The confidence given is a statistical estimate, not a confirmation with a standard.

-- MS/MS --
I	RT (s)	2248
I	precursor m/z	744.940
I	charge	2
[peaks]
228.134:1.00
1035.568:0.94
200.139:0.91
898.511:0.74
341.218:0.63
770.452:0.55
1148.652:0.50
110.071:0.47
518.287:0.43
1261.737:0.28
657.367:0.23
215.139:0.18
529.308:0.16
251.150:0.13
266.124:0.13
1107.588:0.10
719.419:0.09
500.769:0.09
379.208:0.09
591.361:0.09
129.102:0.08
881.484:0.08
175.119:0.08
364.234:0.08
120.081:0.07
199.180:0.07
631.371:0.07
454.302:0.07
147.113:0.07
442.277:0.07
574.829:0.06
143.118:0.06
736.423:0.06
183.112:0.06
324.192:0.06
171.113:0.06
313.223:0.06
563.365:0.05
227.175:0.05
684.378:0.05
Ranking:
1. NILLHQLQSARPV (prob. 99%)
Mods: none
Bond coverage: 9 of 12
From protein: 2'-5'-oligoadenylate synthase 2 (OAS2, P29728)
Location: 278-290
Precursor neutral mass: 1487.865 Da
Residues the ladder does not order: N1-I2, A10-R11, P12-V13
Interpreted peaks: 215.139 y2 | 442.277 y4 | 529.308 y5 | 657.367 y6 | 770.452 y7 | 898.511 y8 | 1035.568 y9 | 518.287 y9++ | 1148.652 y10 | 574.829 y10++ | 1261.737 y11 | 631.371 y11++ | 228.134 b2 | 341.218 b3 | 454.302 b4 | 591.361 b5 | 719.419 b6 | 881.484 y8-NH3 | 324.192 b3-NH3 | 200.139 a2 | 313.223 a3 | 563.365 a5 | 736.423 prec-NH3++ | 199.180 int. IL-CO | 227.175 int. IL | 251.150 int. LH | 266.124 int. HQ | 364.234 int. LLH | 379.208 int. LHQ | 110.071 Imm-H

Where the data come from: The sample is from Homo sapiens. Sample details: clinical group: histologically normal; time: adult; material: lung; extract: basic reversed-phase peptide fractionation; method: basic reversed-phase fractionation, LTQ Orbitrap Velos; fraction: 01. Spectra were acquired by HCD fragmentation.